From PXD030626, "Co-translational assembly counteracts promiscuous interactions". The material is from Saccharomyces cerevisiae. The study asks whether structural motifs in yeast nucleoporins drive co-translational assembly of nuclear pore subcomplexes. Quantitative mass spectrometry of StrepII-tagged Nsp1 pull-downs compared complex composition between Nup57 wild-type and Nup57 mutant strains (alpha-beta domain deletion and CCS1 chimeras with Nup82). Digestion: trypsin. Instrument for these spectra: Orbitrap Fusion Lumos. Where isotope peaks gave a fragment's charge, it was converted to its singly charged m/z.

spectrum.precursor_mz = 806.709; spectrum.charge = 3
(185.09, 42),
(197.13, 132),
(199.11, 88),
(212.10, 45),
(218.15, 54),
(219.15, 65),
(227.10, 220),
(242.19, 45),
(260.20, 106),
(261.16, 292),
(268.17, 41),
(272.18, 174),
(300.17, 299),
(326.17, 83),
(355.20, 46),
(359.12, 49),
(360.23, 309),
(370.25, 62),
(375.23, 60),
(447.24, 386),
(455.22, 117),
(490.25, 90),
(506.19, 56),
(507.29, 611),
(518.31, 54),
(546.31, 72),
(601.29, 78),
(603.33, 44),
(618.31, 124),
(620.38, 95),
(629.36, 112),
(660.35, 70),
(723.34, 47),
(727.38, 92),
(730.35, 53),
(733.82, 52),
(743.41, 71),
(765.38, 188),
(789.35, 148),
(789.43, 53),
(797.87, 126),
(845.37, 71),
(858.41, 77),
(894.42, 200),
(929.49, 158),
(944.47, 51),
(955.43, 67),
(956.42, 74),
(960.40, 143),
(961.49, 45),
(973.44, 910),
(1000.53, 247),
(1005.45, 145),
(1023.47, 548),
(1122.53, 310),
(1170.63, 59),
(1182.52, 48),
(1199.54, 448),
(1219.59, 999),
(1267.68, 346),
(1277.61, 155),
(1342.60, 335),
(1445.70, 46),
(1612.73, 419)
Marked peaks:
260.20 y2
375.23 y3
490.25 y4
618.31 y5
765.38 y6
894.42 y7
1023.47 y8
1122.53 y9
1219.59 y10
723.34 y12 2+
242.19 b2
370.25 b3
727.38 b6
858.41 b7
973.44 b8
1199.54 b10
601.29 y5-NH3
1005.45 y8-H2O
955.43 b8-H2O
956.42 b8-NH3
1182.52 b10-NH3
197.13 int PV
199.11 int PE-CO
227.10 int PE
326.17 int EPV
359.12 int QDD
455.22 int EPVE
506.19 int FQDD
730.35 int PVEEFQ
Match: KLQNNEMDPEPVEEFQDDIK
Reliability: 0.99
Mods: none | Share of listed intensity explained: 51% | Cleavages seen: 14 of 19 | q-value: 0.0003 | Source protein: General negative regulator of transcription subunit 5 (NOT5, Q12514) | Location: 170-189